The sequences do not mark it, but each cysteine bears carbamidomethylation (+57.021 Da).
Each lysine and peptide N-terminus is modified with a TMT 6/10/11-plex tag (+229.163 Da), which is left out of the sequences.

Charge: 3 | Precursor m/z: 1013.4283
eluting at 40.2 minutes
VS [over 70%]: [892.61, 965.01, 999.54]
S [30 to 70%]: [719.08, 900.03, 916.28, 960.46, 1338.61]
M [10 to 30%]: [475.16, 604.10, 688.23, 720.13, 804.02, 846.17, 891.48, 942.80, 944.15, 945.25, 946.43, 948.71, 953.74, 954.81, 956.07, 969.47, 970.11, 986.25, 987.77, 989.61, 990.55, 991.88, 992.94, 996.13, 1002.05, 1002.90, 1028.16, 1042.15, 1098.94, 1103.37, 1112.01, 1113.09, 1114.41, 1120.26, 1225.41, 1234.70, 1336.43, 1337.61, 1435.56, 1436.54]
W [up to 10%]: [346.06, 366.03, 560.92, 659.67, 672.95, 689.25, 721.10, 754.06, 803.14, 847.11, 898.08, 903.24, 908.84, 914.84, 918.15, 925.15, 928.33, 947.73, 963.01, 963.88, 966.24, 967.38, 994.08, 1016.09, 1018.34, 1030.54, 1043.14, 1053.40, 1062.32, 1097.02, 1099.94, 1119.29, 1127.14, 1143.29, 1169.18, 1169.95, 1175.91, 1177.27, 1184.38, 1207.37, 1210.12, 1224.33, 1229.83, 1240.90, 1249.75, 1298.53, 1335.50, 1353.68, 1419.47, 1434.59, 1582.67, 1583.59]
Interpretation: DTLEGTGDTSEVM[+15.9949]DTQAGS[+79.9663]VDEENGR
Estimated probability: 0.95
Mods: oxidation on M13 and phosphorylation on S19; Calculated monoisotopic mass: 3037.2546 Da; Explained intensity: 21%; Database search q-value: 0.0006; From protein: Set1/Ash2 histone methyltransferase complex subunit ASH2 (Ash2l, Q91X20); Protein positions: 78-103; Species: Mus musculus; Measured neutral mass: 3037.263 Da
Peak assignments:
y17++ 960.46
y6 719.08
y6 iso1 720.13
b4 688.23
y9-H3PO4 944.15
y4 475.16
y9 1042.15
y5 604.10
b6 846.17
b12 1434.59
y22++ 1175.91
y9 iso1 1043.14
b11 1335.50
b7 903.24
y14++ or y15-H3PO4++ 803.14
y11-NH3 1224.33
b8 1018.34
b4 iso1 689.25
y22-H3PO4++ 1127.14
y3 346.06
b9 1119.29
y20++ 1097.02
b6 iso1 847.11
y11-H3PO4 1143.29
b21-H3PO4++ 1169.18

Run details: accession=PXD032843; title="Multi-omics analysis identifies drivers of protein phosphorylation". Organism: Mus musculus. Sample conditions: strain: Collaborative Cross strains (mixed in multiplex); material: liver; treatment: fasted 6 hours; extract: Fe-NTA phosphopeptide enrichment; multiplexed samples: male and female mice of 58 Collaborative Cross strains plus pooled reference. For digestion, trypsin was used. The spectra were recorded with CID fragmentation. The fragment scans are low resolution (about ±0.5 m/z).